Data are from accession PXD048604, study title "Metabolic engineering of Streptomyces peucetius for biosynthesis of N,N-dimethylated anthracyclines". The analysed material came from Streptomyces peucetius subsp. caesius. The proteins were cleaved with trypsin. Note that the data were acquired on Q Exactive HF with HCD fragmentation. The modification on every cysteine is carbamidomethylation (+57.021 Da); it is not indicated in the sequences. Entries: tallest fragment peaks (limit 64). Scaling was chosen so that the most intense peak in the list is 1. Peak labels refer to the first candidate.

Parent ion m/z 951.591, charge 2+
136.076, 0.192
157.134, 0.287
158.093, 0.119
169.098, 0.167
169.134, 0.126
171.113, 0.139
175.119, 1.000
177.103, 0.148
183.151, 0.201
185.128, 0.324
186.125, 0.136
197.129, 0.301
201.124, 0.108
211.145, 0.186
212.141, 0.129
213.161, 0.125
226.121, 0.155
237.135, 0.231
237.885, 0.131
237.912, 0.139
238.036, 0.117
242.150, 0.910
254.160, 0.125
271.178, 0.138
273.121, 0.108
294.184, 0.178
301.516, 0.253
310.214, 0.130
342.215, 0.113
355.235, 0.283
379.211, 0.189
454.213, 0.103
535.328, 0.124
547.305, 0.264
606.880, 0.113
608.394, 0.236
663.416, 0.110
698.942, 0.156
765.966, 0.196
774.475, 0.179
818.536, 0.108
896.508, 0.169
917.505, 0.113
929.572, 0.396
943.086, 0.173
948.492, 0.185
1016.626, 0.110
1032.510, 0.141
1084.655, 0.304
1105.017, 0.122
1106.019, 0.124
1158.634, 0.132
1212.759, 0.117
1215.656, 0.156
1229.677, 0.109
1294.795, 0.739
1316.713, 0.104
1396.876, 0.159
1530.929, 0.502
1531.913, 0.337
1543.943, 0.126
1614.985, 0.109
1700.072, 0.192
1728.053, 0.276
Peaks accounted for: 175.119 = y(1), 242.150 = b(3), 1294.795 = y(12), 1530.929 = y(14)-17, 185.128 = internal-LA, 1084.655 = y(10), 197.129 = internal-PV, 157.134 = internal-LA-28, 355.235 = b(4), 1728.053 = b(17), 608.394 = b(6), 183.151 = internal-LP-28, 765.966 = y(14)-17^2+, 1700.072 = a(17), 211.145 = internal-LP, 774.475 = y(14)^2+, 943.086 = p-17^2+, 1396.876 = b(14), 698.942 = b(14)^2+, 171.113 = internal-AV, 271.178 = y(2)-17, 310.214 = internal-VLP, 169.134 = internal-PV-28, 1543.943 = b(15), 254.160 = internal-PR, 213.161 = internal-VL, 158.093 = y(1)-17, 1212.759 = b(12), 606.880 = b(12)^2+, 342.215 = y(3)-17, 663.416 = b(13)^2+, 1016.626 = b(10), 1614.985 = b(16), 818.536 = b(8)
Interpretation: AAVLPRPLPTPVLAFAIR
Confidence in the match: secure
Mods: none
Molecular formula: C91H152N24O20
Share of listed intensity explained: 63%
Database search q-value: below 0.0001
From protein: Phospho-sugar mutase (OGH68_23005, A0ABY6ICX2)
Location: 117-134
Organism: Streptomyces peucetius
Order not shown by the fragments: A1-V3, P5-R6, P7-L8, P9-T10, P11-V12